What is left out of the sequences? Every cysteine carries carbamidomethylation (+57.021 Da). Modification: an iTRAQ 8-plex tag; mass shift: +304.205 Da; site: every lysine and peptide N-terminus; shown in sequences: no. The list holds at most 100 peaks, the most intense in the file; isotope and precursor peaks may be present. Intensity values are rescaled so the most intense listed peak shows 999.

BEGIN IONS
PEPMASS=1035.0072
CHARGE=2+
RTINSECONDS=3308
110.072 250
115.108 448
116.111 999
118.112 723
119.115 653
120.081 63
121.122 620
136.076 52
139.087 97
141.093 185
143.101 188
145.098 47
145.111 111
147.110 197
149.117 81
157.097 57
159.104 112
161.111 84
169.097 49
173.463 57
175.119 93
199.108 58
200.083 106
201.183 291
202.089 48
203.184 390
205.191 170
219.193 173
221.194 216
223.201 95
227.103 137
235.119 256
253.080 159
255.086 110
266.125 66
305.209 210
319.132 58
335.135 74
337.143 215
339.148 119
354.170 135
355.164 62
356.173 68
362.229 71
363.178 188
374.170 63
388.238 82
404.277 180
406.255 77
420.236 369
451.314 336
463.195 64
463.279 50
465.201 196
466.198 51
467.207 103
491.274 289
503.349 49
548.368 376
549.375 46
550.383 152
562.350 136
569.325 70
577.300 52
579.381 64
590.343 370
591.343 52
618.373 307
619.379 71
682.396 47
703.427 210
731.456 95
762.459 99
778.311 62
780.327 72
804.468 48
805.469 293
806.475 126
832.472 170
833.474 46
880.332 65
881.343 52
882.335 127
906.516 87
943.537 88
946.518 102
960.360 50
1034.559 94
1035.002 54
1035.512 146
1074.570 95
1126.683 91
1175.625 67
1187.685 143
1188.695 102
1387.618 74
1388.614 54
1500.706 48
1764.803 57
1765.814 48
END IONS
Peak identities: 175.119: y1 +R | 960.360: y8 | 1387.618: y13 | 1500.706: y14 +L | 406.255: b1 +T | 569.325: b2 +Y | 682.396: b3 +L | 136.076: Imm-Y | 115.108: reporter ion | 116.111: reporter ion | 118.112: reporter ion | 119.115: reporter ion | 121.122: reporter ion | 1388.614: y13 13C
Candidate sequences: {"TYLGSALVCTCYGGSR": "fairly confident, 90%"}
Modified residues: only the fixed ones
Error: -1.3 ppm
Intensity explained: 26%
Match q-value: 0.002
Neutral mass: 2068.000 Da
Residues the ladder does not order: G4-V8, C9-S15

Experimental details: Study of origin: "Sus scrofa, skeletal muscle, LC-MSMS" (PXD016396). Biological source: Sus scrofa domesticus. Sample conditions: run type: fraction series; strain: Duroc x Landrace x Large White crossbred; material: longissimus dorsi skeletal muscle; multiplexed diets: control (1.31% lysine), lysine deficiency (0.83% lysine), lysine rescue, pooled reference; fraction: 12. The digest was prepared with trypsin. Spectra from Orbitrap Fusion, fragmentation method HCD.